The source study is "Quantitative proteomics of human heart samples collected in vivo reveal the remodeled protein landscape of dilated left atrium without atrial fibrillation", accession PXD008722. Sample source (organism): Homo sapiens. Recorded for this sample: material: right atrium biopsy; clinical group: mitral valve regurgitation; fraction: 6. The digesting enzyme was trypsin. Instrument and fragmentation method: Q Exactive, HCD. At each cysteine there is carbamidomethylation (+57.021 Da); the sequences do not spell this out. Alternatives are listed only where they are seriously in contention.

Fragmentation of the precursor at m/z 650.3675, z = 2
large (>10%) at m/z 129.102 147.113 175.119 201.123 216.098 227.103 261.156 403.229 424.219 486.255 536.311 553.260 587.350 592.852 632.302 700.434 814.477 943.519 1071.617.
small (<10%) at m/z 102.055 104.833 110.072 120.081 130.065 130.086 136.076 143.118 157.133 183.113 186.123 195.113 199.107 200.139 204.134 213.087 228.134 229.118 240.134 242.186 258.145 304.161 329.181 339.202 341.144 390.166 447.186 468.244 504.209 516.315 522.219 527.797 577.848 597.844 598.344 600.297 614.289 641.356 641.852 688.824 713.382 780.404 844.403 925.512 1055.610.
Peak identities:
175.119 → y1 +R
304.161 → y2 +E
403.229 → y3 +V
516.315 → y4 +I
587.350 → y5 +A
700.434 → y6 +I
814.477 → y7 +N
943.519 → y8 +E
1071.617 → y9 +K
536.311 → y9 2+
592.852 → y10 2+ +L
229.118 → b2 +DL
486.255 → b4 +KE
600.297 → b5 +N
713.382 → b6 +I
925.512 → y8-H2O
527.797 → y9-NH3 2+
339.202 → b3-H2O
468.244 → b4-H2O
201.123 → a2
641.356 → precursor-H2O 2+
641.852 → precursor-NH3 2+
200.139 → internal NI-CO
228.134 → internal NI
240.134 → internal KE-H2O
242.186 → internal LK
258.145 → internal KE
102.055 → Imm-E
Peptide call: DLKENIAIVER
P(correct): 99%
Precursor mass error: +0.8 ppm
Bonds covered: 10 of 10
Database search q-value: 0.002
Measured neutral mass: 1298.720 Da
Cleavage: one end was not made by the enzyme
Residues the ladder does not order: none